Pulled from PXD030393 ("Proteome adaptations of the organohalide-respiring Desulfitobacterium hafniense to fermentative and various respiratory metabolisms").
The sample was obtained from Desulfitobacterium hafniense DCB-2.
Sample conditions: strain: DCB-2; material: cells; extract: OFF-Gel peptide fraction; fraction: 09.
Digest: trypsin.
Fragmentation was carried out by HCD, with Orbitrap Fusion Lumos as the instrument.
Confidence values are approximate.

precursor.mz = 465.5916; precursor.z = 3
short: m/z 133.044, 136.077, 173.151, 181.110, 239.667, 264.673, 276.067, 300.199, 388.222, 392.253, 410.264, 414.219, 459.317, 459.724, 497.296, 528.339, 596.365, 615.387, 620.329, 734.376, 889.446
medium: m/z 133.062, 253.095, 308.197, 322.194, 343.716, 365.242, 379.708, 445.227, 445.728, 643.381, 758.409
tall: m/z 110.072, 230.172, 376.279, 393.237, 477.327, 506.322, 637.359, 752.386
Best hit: [TMT6plex]-YIHDC[Carbamidomethyl]TK[TMT6plex] (99%)
Formula: C56[13C]8H101N13[15N]2O17S
Precursor mass error: +7.2 ppm
Cleavages seen: 6 of 6
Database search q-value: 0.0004
Protein: AAA ATPase (Dhaf_2031, B8FRF3)
Position in protein: 437-443
Taxon: Desulfitobacterium hafniense
Annotated peaks: imm(H) (110.072); imm(C(cam)) (133.044); imm(Y) (136.077); whole tag (230.172); HD internal (253.095); DC[Carbamidomethyl] internal (276.067); b3^2 (322.194); a1 (365.242); y1 (376.279); b4^2 (379.708); b1 (393.237); y5^2 (445.227); y5^2 13C (445.728); y2-H2O (459.317); b5^2 (459.724); y2 (477.327); b2 (506.322); a3 (615.387); y3-NH3 (620.329); y3 (637.359); b3 (643.381); y4-H2O (734.376); y4 (752.386); b4 (758.409); y5 (889.446)